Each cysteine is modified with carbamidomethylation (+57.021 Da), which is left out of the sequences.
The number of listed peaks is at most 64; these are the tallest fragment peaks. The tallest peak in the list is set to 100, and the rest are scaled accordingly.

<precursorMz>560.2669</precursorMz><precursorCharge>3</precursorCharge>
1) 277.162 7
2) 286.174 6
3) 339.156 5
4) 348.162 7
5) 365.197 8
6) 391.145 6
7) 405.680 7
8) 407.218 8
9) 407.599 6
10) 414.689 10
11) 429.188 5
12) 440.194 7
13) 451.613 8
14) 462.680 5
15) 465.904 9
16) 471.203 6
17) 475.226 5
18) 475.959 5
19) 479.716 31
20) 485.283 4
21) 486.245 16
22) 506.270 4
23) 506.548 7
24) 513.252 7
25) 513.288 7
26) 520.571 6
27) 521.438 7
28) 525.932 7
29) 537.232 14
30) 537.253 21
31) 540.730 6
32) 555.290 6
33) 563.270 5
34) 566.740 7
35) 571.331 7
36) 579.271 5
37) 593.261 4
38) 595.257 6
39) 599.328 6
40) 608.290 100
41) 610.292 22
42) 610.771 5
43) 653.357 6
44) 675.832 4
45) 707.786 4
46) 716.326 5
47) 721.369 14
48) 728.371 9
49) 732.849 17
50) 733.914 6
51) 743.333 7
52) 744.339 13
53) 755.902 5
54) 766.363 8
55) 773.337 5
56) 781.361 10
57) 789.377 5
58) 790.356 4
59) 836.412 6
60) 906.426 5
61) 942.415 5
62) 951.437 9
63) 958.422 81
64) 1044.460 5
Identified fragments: y4 at 537.253; y5 +A at 608.290; y6 +I at 721.369; y7 +D at 836.412; y8 +D at 951.437; y9++ +E at 540.730; y13++ at 789.377; b4 at 486.245; b5 +L at 599.328; b6 +E at 728.371; b8 +DD at 958.422; b8++ at 479.716; b8-NH3++ at 471.203; b10-NH3++ at 563.270; a5 at 571.331; MCV internal at 391.145
Plausible peptides:
1. TNNRLEDDIAMCVK	99%
Modified residues: only the fixed ones
Elemental formula: C67H115N21O25S2
Calculated mass: 1677.7814 Da
Mass error: -1.5 ppm
Explained intensity: 49%
Bond coverage: 8 of 13
Protein: Nitropropane dioxygenase/trans-enoyl-CoA reductase family protein (CCNA_02457, A0A0H3CC55)
Neutral mass: 1677.779 Da

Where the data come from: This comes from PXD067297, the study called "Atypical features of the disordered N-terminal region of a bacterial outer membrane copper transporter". The sample originates from Caulobacter vibrioides NA1000. The digestion used trypsin. Measured on timsTOF Pro.